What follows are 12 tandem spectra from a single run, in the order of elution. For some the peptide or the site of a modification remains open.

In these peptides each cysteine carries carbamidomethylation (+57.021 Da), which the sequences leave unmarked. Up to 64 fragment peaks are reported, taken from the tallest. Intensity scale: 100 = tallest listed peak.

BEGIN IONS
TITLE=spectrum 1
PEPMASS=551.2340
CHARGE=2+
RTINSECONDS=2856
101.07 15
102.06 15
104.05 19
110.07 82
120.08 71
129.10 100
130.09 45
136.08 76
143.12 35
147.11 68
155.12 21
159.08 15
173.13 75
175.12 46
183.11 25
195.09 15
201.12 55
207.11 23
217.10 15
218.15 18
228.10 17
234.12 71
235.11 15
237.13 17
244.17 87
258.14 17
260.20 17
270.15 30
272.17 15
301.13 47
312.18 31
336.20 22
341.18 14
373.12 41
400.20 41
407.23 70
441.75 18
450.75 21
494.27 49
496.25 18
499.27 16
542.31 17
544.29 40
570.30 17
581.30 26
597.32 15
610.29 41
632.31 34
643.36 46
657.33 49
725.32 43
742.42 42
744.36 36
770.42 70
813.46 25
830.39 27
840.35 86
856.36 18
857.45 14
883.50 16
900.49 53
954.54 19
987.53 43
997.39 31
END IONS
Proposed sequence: NFDDNSAYR [0.90]
Precursor error: +1.0 ppm; Matched intensity: 20%
Matched peaks: 840.35 (y7), 136.08 (Imm-Y), 234.12 (a2), 120.08 (Imm-F), 175.12 (y1), 725.32 (y6), 610.29 (y5), 496.25 (y4)

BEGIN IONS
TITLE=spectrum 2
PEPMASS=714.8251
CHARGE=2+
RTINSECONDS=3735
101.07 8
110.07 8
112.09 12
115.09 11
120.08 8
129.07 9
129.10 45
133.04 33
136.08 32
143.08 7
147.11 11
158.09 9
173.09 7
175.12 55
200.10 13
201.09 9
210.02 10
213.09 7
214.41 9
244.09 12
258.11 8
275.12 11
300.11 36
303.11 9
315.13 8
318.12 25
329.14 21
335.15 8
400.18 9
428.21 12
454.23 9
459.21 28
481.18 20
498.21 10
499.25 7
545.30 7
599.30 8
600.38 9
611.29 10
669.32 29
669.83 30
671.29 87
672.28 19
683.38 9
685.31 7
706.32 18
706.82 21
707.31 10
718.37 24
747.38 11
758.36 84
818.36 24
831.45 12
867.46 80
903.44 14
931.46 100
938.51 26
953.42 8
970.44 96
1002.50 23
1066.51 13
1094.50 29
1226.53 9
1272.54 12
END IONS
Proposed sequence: not identified

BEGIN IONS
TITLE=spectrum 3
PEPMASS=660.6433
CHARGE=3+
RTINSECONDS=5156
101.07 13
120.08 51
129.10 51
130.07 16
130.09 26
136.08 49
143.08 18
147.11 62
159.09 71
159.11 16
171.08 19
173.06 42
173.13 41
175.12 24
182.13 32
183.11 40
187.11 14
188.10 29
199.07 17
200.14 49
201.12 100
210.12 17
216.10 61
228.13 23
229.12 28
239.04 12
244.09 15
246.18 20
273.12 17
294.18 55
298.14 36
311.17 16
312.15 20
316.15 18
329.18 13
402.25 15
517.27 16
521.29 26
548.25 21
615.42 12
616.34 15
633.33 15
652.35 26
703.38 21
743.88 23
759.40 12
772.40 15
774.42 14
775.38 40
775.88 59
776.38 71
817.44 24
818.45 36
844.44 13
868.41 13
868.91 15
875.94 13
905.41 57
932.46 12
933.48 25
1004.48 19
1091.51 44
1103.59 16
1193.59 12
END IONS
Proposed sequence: DGAWTEYDGPREADGIVK via the M+1 peak [0.90]
Matched intensity: 35%
Matched peaks: 159.09 (Imm-W), 776.38 (y14(2+) 13C2), 147.11 (y1), 216.10 (a3), 775.88 (y14(2+) 13C), 129.10 (y1-H2O), 136.08 (Imm-Y), 173.06 (b2), 775.38 (y14(2+)), 130.09 (y1-NH3), 521.29 (y10(2+)), 246.18 (y2), 244.09 (b3), 868.91 (y15(2+) 13C), 868.41 (y15(2+)), 932.46 (y17(2+))

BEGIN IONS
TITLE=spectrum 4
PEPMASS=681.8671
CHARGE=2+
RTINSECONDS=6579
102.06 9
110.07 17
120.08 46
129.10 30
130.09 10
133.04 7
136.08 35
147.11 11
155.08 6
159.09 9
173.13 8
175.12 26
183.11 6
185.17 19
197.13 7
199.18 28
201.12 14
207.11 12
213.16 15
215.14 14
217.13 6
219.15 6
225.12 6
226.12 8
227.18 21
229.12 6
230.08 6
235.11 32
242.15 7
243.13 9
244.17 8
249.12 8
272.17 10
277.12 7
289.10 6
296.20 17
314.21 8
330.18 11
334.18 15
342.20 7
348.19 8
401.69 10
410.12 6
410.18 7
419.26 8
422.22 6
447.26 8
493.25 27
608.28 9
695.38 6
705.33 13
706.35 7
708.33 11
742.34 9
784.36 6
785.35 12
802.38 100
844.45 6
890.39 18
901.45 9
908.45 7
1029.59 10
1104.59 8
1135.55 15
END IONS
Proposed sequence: ILSFVPPDGNFR via the M+1 peak [0.99]
Matched intensity: 55%
Matched peaks: 802.38 (y7), 120.08 (Imm-F), 235.11 (int(SF)), 199.18 (a2), 493.25 (y4), 175.12 (y1), 227.18 (b2), 296.20 (b3-H2O), 1135.55 (y10), 334.18 (int(SFV)), 201.12 (int(LS)), 705.33 (y6), 207.11 (int(SF-CO)), 785.35 (y7-NH3), 330.18 (int(LSF-H2O)), 401.69 (y7(2+)), 901.45 (y8), 608.28 (y5), 447.26 (int(LSFV)), 173.13 (int(LS-CO)), 348.19 (int(LSF)), 314.21 (b3), 197.13 (int(VP)), 183.11 (int(LS-H2O)), 784.36 (y7-H2O)

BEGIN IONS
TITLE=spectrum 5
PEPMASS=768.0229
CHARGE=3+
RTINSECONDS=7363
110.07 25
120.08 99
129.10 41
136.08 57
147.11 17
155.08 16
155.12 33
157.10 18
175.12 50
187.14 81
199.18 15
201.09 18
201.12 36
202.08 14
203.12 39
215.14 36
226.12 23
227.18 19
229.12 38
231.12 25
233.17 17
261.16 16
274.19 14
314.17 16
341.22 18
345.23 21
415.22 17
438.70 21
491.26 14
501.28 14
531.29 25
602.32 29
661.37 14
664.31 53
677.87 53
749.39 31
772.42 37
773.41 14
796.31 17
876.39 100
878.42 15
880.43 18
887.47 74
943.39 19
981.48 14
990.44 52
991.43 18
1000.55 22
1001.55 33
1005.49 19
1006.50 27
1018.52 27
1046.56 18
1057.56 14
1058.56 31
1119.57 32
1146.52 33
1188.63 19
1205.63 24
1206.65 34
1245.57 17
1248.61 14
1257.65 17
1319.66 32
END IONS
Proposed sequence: VMYSEADFIVGVNPDTCEVR via the M+1 peak [0.99]
Matched intensity: 32%
Matched peaks: 876.39 (y7), 120.08 (Imm-F), 136.08 (Imm-Y), 664.31 (y5), 990.44 (y8), 175.12 (y1), 203.12 (a2), 1146.52 (y10), 231.12 (b2), 438.70 (y7(2+)), 943.39 (b8), 1245.57 (y11), 796.31 (b7), 274.19 (y2)

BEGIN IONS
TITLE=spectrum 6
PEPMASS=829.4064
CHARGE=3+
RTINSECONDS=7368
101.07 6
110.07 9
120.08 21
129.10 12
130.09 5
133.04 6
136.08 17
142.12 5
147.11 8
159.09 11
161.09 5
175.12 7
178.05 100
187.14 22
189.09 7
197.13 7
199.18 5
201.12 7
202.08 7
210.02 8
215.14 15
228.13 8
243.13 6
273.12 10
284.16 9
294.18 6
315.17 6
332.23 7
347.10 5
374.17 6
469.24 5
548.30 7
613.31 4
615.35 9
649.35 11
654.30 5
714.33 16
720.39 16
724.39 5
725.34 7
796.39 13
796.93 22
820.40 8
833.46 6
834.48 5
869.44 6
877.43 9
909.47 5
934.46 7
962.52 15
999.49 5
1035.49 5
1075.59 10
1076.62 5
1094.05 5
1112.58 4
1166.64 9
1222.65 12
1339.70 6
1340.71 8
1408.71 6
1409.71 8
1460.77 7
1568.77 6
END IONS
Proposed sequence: ITSNAMINACAEFLELASTDGKK via the M+2 peak [0.40] / ITSNAMIN[Deamidated]ACAEFLELASTDGKK via the M+1 peak [0.35] / ITSN[Deamidated]AMINACAEFLELASTDGKK via the M+1 peak [0.15]
Deamidation and a 13C precursor both add about 1 Da.
Matched peaks for the first candidate: 187.14 (a2), 120.08 (Imm-F), 215.14 (b2), 129.10 (y1-H2O), 273.12 (int(SNA)), 284.16 (b3-H2O), 877.43 (y16(2+)), 147.11 (y1), 1409.71 (y13 13C), 820.40 (y15(2+)), 332.23 (y3), 197.13 (b2-H2O), 548.30 (y5), 1568.77 (y14), 374.17 (int(TSNA)), 1408.71 (y13), 133.04 (Imm-C(cam)), 130.09 (y1-NH3), 999.49 (y18(2+)), 469.24 (b5-H2O)

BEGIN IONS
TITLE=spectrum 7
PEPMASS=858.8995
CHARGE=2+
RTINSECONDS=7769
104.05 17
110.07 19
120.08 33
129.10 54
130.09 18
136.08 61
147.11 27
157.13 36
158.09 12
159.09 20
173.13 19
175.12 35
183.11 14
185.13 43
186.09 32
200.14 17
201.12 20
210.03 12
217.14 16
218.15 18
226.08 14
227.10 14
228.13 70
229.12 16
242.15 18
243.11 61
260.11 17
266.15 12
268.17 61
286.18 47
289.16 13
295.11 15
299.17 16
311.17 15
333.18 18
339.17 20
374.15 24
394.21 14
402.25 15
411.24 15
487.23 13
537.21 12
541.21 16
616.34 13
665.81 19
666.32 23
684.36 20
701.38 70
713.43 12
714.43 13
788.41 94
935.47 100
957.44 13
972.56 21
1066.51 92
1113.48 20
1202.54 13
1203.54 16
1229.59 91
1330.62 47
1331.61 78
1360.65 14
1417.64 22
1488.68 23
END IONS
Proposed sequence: INAGMYMFSPAMLNR via the M+1 peak [0.85]
Matched intensity: 53%
Matched peaks: 935.47 (y8), 788.41 (y7), 1066.51 (y9), 1229.59 (y10), 228.13 (b2), 701.38 (y6), 243.11 (int(NAG)), 136.08 (Imm-Y), 175.12 (y1), 120.08 (Imm-F), 186.09 (int(NA)), 374.15 (int(NAGM)), 1488.68 (y13), 1417.64 (y12), 339.17 (b4-NH3), 684.36 (y6-NH3), 104.05 (Imm-M), 260.11 (int(AGM)), 200.14 (a2), 299.17 (b3), 402.25 (y3), 295.11 (int(MY)), 487.23 (b5), 289.16 (y2), 158.09 (y1-NH3)

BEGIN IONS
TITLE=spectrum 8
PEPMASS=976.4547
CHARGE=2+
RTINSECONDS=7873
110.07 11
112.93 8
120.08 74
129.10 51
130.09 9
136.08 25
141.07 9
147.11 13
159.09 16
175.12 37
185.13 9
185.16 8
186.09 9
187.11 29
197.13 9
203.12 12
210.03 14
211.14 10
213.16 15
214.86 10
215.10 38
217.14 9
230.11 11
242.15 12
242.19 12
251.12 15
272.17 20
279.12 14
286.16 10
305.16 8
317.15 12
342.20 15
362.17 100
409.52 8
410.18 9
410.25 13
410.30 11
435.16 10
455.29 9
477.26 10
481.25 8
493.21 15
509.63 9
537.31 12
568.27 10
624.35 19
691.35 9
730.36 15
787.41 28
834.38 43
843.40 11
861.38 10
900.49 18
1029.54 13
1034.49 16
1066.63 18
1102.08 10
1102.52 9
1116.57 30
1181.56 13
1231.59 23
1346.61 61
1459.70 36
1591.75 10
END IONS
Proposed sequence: unknown

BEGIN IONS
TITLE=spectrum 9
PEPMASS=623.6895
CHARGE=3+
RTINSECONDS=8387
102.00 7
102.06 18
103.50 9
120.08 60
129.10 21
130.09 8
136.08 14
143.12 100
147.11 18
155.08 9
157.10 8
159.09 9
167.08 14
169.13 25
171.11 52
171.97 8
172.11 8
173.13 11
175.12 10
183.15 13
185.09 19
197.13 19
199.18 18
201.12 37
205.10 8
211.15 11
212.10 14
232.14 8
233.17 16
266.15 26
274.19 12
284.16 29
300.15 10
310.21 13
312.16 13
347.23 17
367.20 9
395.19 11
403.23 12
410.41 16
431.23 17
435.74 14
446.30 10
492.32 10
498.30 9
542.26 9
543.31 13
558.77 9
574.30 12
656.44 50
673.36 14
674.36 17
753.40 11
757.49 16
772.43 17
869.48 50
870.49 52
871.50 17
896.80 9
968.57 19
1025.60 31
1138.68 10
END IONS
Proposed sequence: GLQ[Deamidated]PSVFLGPNTPLVSIK via the M+1 peak [0.90]
Matched intensity: 44%
Matched peaks: 143.12 (a2), 120.08 (Imm-F), 171.11 (b2), 656.44 (y6), 1025.60 (y10), 284.16 (int(PSV)), 266.15 (int(PSV-H2O)), 129.10 (y1-H2O), 968.57 (y9), 147.11 (y1), 431.23 (int(PSVF)), 347.23 (y3), 757.49 (y7), 310.21 (int(PLV)), 300.15 (b3), 446.30 (y4), 1138.68 (y11), 130.09 (y1-NH3)

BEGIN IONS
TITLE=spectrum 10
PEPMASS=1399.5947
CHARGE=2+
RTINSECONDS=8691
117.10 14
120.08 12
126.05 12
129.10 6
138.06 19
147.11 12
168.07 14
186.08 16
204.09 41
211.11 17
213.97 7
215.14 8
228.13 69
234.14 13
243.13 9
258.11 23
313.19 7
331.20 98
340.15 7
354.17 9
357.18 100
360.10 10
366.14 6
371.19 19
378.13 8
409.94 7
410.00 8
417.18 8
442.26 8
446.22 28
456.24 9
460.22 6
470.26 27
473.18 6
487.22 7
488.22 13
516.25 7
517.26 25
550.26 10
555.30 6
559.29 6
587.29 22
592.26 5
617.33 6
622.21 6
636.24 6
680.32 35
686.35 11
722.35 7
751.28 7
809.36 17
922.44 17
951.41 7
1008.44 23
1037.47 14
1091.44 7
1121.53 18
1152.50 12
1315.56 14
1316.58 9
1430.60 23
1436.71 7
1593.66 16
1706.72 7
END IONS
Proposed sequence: VQELFDDEDLYDYDDLEYADPSK via the M+1 peak [0.99]
Matched intensity: 65%
Matched peaks: 357.18 (b3), 331.20 (y3), 228.13 (b2), 680.32 (y6), 446.22 (y4), 470.26 (b4), 517.26 (y5), 258.11 (int(QE)), 1430.60 (y12), 371.19 (int(QEL)), 211.11 (b2-NH3), 922.44 (y8), 809.36 (y7), 1593.66 (y13), 1037.47 (y9), 1315.56 (y11), 234.14 (y2), 1152.50 (y10), 147.11 (y1), 120.08 (Imm-F), 360.10 (int(DDE)), 243.13 (int(EL)), 442.26 (a4), 378.13 (int(FDD)), 215.14 (int(EL-CO)), 1706.72 (y14), 313.19 (y3-H2O), 340.15 (b3-NH3), 1091.44 (b9), 129.10 (y1-H2O), 617.33 (b5)

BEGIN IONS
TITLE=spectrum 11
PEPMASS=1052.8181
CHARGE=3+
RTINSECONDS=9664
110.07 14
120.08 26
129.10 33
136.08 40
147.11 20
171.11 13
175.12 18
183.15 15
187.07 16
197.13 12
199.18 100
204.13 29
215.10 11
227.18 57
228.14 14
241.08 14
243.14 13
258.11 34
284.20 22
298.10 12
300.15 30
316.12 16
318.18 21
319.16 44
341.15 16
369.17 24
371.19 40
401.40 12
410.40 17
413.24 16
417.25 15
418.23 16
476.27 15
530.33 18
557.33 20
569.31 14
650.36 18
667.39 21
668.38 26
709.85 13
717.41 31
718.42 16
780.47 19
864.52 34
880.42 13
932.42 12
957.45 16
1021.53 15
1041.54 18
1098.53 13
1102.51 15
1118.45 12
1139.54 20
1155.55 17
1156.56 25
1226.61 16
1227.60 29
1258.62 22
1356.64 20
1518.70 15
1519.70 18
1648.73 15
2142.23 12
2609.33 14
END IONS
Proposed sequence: ILGEATMYADNIDTEYEADMELHLVN[Deamidated]GK [0.35]
Matched peaks: 199.18 (a2), 227.18 (b2), 319.16 (y3), 371.19 (int(LGEA)), 136.08 (Imm-Y), 258.11 (int(GEA)), 129.10 (y1-H2O), 300.15 (int(LGE)), 1227.60 (y11), 204.13 (y2), 668.38 (y6), 1156.56 (y10), 284.20 (b3), 147.11 (y1), 1139.54 (y10-NH3), 1356.64 (y12), 1041.54 (y9), 1519.70 (y13), 413.24 (b4), 418.23 (y4), 1648.73 (y14), 110.07 (Imm-H)

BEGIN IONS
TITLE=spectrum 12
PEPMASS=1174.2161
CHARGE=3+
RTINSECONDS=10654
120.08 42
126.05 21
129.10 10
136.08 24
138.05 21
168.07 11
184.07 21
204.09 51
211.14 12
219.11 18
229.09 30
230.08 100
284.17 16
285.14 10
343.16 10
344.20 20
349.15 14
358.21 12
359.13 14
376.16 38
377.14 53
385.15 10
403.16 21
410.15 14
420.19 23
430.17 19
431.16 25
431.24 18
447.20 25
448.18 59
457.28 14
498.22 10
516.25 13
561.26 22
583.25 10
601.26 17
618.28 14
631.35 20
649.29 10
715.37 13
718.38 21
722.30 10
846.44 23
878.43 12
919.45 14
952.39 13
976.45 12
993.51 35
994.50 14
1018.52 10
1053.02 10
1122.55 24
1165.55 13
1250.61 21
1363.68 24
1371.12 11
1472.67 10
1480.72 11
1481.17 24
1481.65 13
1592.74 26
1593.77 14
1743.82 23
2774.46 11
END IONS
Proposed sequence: NN[Deamidated]FALGYSADDFTLNANVNDLQEFQSSIFHK [0.65] / N[Deamidated]NFALGYSADDFTLNANVNDLQEFQSSIFHK [0.20]
Positional isomers that this scan does not fully resolve.
Matched peaks for the first candidate: 230.08 (b2), 448.18 (b4), 377.14 (b3), 120.08 (Imm-F), 993.51 (y8), 1592.74 (y13), 431.16 (b4-NH3), 136.08 (Imm-Y), 1122.55 (y9), 1363.68 (y11), 420.19 (a4), 846.44 (y7), 561.26 (b5), 718.38 (y6), 1250.61 (y10), 631.35 (y5), 430.17 (b4-H2O), 431.24 (y3), 219.11 (int(FA)), 601.26 (b6-NH3), 284.17 (y2), 359.13 (b3-H2O), 618.28 (b6), 349.15 (a3), 343.16 (int(NDL)), 129.10 (y1-H2O), 285.14 (int(FH))

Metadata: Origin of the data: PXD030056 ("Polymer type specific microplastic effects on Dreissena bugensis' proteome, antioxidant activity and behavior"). The biological source of the sample is Dreissena rostriformis bugensis. Recorded for this sample: material: digestive gland. The peptides come from proteins digested with trypsin. The mass spectrometer was Q Exactive HF-X.